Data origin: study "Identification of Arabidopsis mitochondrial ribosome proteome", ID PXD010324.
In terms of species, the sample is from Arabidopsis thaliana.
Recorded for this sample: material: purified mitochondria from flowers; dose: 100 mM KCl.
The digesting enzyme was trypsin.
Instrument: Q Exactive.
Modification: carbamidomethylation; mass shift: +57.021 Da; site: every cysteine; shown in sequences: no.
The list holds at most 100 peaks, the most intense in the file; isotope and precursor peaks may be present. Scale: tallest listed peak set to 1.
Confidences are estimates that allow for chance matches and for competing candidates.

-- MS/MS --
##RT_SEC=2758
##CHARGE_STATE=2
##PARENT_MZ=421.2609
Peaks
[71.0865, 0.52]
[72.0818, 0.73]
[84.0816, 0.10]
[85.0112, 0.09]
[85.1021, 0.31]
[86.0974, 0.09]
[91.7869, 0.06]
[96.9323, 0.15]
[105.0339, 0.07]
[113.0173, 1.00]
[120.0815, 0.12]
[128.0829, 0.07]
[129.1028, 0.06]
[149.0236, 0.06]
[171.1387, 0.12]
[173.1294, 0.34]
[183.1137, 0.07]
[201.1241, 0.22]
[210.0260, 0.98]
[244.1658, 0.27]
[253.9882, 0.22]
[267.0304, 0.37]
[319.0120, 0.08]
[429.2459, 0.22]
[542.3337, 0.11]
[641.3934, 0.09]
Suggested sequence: SLVLGPGAK (confidence 90%)
PTMs: none | Monoisotopic mass: 840.5069 Da | Precursor error: +0.4 ppm | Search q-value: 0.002 | Residues whose order the peaks leave open: S1-L2, G5-K9
Assigned peaks: 72.0818 is immonium V | 84.0816 is immonium K-17 | 86.0974 is immonium L/I | 129.1028 is y1-18 | 173.1294 is a2 | 183.1137 is b2-18 | 201.1241 is b2 | 429.2459 is y5 | 542.3337 is y6 | 641.3934 is y7